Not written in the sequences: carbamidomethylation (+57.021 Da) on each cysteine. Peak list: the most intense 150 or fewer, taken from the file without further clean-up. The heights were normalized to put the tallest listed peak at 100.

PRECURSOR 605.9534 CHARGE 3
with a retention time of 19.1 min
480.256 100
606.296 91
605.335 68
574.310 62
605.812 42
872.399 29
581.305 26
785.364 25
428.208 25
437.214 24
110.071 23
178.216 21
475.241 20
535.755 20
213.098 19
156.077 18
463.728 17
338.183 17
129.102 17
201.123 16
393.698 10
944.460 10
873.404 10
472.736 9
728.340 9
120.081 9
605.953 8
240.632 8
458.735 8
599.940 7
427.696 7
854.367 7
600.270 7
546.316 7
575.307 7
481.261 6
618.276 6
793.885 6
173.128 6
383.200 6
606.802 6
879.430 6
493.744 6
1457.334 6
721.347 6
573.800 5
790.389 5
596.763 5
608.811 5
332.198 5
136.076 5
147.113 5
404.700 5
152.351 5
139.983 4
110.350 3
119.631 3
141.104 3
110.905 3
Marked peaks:
y1 +H	156.077
y2 +G	213.098
y4 +GL	383.200
y5 +P	480.256
y5++	240.632
y6 +T	581.305
y7 +M[Oxidation]	728.340
y8 +G	785.364
y9 +S	872.399
b2 +SL	201.123
b3 +H	338.183
b4 +H	475.241
b5 +V	574.310
b7++ +PD	393.698
b8++ +S	437.214
b9 +A	944.460
b9++	472.736
b12++ +SGM[Oxidation]	618.276
y9-H2O++	427.696
y10-CH4SO	879.430
b8-H2O++	428.208
b9-H2O++	463.728
b11-H2O++	535.755
a2	173.128
a5	546.316
p+++	605.953
H immonium	110.071
y5 isotope	481.261
b5 isotope	575.307
y9 isotope	873.404
Best match: SLHHVPDSASGM[Oxidation]TPGLGH
Reliability: secure
Calculated monoisotopic mass: 1814.8370 Da
Share of listed intensity explained: 60%
Bonds covered: 14 of 17
Neutral mass: 1814.838 Da
Termini: one end was not made by the enzyme

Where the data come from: Sample details: run type: standard; material: synthetic tryptic peptide pool. Tandem mass spectra were obtained on Orbitrap Fusion ETD by means of HCD fragmentation. The peptides are synthetic standards.